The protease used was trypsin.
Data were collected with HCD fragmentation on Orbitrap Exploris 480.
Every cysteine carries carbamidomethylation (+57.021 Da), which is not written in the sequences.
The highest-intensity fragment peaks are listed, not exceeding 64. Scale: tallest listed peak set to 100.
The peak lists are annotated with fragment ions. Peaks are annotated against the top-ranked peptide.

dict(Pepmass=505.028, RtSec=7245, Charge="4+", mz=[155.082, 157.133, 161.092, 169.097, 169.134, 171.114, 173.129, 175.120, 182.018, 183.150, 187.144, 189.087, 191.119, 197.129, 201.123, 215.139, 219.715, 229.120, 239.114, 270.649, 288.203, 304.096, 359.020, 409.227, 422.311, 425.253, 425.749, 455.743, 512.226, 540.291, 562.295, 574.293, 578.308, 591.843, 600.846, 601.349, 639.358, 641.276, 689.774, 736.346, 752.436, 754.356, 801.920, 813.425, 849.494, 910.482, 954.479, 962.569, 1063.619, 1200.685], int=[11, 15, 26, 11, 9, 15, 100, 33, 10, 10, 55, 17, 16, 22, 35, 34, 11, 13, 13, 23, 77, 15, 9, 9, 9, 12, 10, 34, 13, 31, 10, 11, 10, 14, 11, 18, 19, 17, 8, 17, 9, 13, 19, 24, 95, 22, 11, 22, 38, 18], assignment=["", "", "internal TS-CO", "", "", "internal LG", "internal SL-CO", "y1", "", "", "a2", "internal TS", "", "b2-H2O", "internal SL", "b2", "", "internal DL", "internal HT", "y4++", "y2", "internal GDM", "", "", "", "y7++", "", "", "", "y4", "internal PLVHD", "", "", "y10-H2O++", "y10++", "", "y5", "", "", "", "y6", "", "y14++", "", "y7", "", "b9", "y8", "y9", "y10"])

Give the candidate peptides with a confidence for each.
1. ITSLGDMVHTLPLVHDLR (very strong)

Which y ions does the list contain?
y1, y2, y4, y5, y6, y7, y8, y9, y10 and y14.

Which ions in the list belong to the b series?
b2 and b9.